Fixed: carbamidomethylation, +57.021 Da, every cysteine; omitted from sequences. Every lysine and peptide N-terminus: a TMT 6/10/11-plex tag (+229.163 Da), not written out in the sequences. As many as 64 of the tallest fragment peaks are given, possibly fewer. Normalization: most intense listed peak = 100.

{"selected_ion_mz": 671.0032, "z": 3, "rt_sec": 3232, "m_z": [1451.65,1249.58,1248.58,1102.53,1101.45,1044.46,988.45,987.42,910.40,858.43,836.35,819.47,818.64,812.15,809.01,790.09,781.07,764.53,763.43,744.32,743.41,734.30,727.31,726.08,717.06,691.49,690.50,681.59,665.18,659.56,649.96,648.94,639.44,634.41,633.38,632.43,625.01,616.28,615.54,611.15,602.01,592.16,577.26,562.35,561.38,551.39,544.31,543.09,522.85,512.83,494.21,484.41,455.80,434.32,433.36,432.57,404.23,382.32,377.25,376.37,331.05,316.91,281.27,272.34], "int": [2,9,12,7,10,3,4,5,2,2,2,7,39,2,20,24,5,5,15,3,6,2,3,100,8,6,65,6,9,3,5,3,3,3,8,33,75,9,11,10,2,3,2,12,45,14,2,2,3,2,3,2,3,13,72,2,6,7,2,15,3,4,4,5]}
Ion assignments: {"y3++": 281.27, "y4++": 316.91, "y1": 376.37, "y1 M+1": 377.25, "y5++": 382.32, "b2": 404.23, "y2": 433.36, "y2 M+1": 434.32, "y6++": 455.80, "b8++": 494.21, "y8++": 512.83, "b9++": 522.85, "b10++": 551.39, "y3": 561.38, "y3 M+1": 562.35, "y9++": 577.26, "b11-H2O++ or b11-NH3++": 616.28, "b11++": 625.01, "y4": 632.43, "y4 M+1": 633.38, "precursor-H2O+++": 665.18, "b12++": 690.50, "b13-H2O++": 717.06, "b13++": 726.08, "b6": 743.41, "b6 M+1": 744.32, "y5": 763.43, "y5 M+1": 764.53, "b14-H2O++": 781.07, "b14++": 790.09, "b15++": 818.64, "b7": 858.43, "y6": 910.40, "b8": 987.42, "b8 M+1": 988.45, "b9": 1044.46, "b10": 1101.45, "b10 M+1": 1102.53, "b11": 1248.58, "b11 M+1": 1249.58}
Peptide call: SSPGGQDEGGFMAQGK (99%)
Monoisotopic mass: 2009.9882 Da; Intensity explained: 86%; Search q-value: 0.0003; Protein match: Paxillin (PXN, P49023); Position in protein: 302-317; Organism: Homo sapiens; Measured neutral mass: 2009.988 Da

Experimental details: The sample analysed here came from Homo sapiens. Recorded for this sample: fraction: 18. The digestion used trypsin. The mass spectrometer used was Orbitrap Fusion Lumos, with CID as the fragmentation method. Expect fragment mass errors of up to 0.5 m/z.